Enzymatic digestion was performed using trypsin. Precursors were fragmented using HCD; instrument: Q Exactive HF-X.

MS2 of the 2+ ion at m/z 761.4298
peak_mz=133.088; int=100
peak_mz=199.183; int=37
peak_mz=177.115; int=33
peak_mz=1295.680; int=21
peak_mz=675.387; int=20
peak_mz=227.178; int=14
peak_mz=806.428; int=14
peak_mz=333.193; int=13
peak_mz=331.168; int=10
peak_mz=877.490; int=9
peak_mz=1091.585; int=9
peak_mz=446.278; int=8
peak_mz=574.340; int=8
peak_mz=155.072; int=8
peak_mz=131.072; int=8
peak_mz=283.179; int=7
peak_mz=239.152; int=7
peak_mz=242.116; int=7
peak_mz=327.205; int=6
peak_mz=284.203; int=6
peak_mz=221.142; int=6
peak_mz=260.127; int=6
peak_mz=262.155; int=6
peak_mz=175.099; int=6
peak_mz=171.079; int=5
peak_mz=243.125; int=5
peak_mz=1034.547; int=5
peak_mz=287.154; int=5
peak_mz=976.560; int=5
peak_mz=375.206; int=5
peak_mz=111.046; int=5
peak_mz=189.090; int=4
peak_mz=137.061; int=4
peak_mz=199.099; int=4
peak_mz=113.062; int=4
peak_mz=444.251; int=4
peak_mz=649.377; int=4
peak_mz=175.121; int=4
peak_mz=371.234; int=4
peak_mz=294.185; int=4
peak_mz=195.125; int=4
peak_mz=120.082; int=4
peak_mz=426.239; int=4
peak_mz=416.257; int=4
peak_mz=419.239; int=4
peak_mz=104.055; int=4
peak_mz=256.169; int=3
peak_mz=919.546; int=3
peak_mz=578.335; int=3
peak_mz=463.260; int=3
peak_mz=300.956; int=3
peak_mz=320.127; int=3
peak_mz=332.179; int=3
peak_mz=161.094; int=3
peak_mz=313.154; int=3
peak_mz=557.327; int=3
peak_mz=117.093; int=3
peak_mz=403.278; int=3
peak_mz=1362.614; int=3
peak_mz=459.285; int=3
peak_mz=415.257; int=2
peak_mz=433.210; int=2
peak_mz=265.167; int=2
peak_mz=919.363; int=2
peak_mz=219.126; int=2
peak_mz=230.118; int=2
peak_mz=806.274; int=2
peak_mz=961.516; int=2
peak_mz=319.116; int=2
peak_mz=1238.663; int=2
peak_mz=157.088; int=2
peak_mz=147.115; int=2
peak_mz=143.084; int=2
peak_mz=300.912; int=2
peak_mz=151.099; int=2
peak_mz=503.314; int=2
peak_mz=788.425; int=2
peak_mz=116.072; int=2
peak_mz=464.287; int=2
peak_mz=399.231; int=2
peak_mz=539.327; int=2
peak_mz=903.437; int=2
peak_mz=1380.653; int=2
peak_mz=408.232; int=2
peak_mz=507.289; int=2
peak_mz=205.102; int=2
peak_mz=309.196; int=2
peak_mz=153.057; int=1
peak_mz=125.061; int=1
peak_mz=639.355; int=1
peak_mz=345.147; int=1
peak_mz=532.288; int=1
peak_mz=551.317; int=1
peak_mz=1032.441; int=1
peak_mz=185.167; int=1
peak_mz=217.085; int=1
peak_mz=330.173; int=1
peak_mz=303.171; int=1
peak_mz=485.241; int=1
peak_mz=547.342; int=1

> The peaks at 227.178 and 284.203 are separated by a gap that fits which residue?
The observed gap, 57.025, agrees with the residue mass of glycine (G), 57.021.

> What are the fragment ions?
y1 +K at 147.12, y2 +F at 294.19, y5 +NAV at 578.34, y6 +A at 649.38, y8 +DL at 877.49, y9 +V at 976.56, y10 +D at 1091.59, y11 +F at 1238.66, y12 +G at 1295.68, b2 +II at 227.18, b3 +G at 284.20, a2 at 199.18, int. GFD at 320.13, int. VDLA at 399.23, imm F at 120.08

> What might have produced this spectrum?
- IIGFDVDLANAVFK, 99%

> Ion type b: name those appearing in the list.
b2 and b3.